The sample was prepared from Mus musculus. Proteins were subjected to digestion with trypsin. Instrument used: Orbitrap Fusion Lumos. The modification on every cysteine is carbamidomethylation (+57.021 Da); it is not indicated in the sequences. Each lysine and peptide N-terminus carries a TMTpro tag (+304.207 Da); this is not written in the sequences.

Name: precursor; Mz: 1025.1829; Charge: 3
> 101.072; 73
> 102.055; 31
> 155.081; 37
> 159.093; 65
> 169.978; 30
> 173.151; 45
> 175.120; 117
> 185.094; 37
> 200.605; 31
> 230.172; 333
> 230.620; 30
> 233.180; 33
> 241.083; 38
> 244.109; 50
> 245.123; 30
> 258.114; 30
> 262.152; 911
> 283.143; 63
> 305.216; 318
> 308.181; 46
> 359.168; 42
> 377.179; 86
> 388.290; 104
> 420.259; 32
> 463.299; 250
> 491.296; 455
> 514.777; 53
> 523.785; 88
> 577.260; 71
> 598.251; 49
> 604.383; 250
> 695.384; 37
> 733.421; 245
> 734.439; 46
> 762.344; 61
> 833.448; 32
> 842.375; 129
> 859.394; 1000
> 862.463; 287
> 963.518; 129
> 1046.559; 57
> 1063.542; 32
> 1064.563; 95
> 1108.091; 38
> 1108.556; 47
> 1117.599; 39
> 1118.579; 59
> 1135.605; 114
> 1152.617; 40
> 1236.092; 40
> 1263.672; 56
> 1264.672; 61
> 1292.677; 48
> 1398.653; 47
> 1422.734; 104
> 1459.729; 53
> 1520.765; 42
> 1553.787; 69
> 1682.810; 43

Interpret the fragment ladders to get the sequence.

The 3+ precursor ion, m/z 1025.1829, has neutral mass 3072.527 Da.

Series: y; read from: C-terminus; start: water plus a proton (19.018):
y1 175.120: +156.102 = R
y2 262.152: +87.032 = S
y3 377.179: +115.027 = D
y5 577.260: +200.081 = a gap that may be A + E (this step gives no order)
y7 762.344: +185.084 = a gap that may be A + N, or G + Q (this step gives no order)
y8 859.394: +97.050 = P
y10 1422.734: +563.340 = a gap that may be K(+304.21) + M (this step gives no order)
y11 1553.787: +131.053 = M
y12 1682.810: +129.023 = E
Last y ion to MH+: 1390.72 = a gap that this step does not resolve

b ladder (N-terminus first), start = proton (1.007):
b1 491.296: +490.289 = W with the terminal +304.21
b2 604.383: +113.087 = L/I
b3 733.421: +129.038 = E
b4 862.463: +129.042 = E
b5 963.518: +101.055 = T
b6 1064.563: +101.045 = T
b7 1135.605: +71.042 = A
b8 1263.672: +128.067 = Q
b10 1520.765: +257.093 = a gap that may be C(+57.02) + P, or E + Q (this step gives no order)

b 1263.672 plus y 1682.810 differs from the neutral mass plus two protons by 128.06 = Q

These steps get as far as WLEETTAQQEM{563.340}P{185.084}{200.081}DSR, leaving the gaps open. L is written for L/I.

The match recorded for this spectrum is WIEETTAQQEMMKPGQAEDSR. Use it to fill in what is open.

The gap of 563.340 is MK(tmtpro), calculated 563.343.
The gap of 185.084 is GQ, calculated 185.080.
The gap of 200.081 is AE, calculated 200.080.
Calculated mass 3072.514 Da; observed 3072.527 Da.

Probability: 99%
Fragment matches: 859.394: y8 | 262.152: y2 | 491.296: b1 | 305.216: tag ion | 862.463: b4 | 463.299: a1 | 604.383: b2 | 733.421: b3 | 963.518: b5 | 842.375: y8-NH3 | 175.120: y1 | 1135.605: b7 | 1422.734: y10 | 1064.563: b6 | 377.179: y3 | 101.072: imm. Q | 577.260: y5 | 1553.787: y11 | 159.093: imm. W | 283.143: internal-PGQ | 762.344: y7 | 1264.672: b8 isotope | 1046.559: b6-H2O | 1263.672: b8 | 598.251: internal-PGQAED | 1682.810: y12 | 1520.765: b10 | 359.168: y3-H2O | 1117.599: b7-H2O | 1108.091: b13(2+) | 155.081: internal-PG | 102.055: imm. E | 245.123: y2-NH3